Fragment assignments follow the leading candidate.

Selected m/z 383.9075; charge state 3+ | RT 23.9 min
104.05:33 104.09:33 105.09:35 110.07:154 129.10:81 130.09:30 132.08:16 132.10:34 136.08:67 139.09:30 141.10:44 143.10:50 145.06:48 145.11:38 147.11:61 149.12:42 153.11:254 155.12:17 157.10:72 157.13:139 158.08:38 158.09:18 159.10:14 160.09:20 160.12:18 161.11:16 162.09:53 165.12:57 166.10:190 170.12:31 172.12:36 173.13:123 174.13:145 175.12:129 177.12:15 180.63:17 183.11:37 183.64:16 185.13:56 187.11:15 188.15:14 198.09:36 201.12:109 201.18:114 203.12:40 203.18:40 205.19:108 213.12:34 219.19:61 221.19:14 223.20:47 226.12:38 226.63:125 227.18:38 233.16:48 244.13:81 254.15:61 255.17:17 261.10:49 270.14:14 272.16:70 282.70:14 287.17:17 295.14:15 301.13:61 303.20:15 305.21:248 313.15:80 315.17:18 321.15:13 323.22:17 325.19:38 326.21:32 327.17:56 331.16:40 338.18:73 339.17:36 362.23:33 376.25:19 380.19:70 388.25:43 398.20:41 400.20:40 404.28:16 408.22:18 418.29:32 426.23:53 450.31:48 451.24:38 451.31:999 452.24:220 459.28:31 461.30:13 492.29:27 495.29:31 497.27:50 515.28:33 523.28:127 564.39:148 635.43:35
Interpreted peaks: y1 451.31 | y2 564.39 | y2 2+ 282.70 | y3 635.43 | b2 145.06 | b3 244.13 | b4 331.16 | b6 515.28 | b3-H2O 226.12 | b4-H2O 313.15 | b5-H2O 426.23 | b6-H2O 497.27 | int. SLA-H2O 254.15 | int. SLA 272.16
Leading candidate: SGVSLAALK[iTRAQ8plex]
Confidence: 0.98
Modified residues: an iTRAQ 8-plex tag on K9; Formula: C44[13C]7H92N13[15N]O15; Calculated mass: 1148.7072 Da; Error: -5.6 ppm; Bonds covered: 6 of 8; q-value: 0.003; Measured neutral mass: 1148.701 Da

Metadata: The proteins were cleaved with trypsin. Instrument | Q Exactive.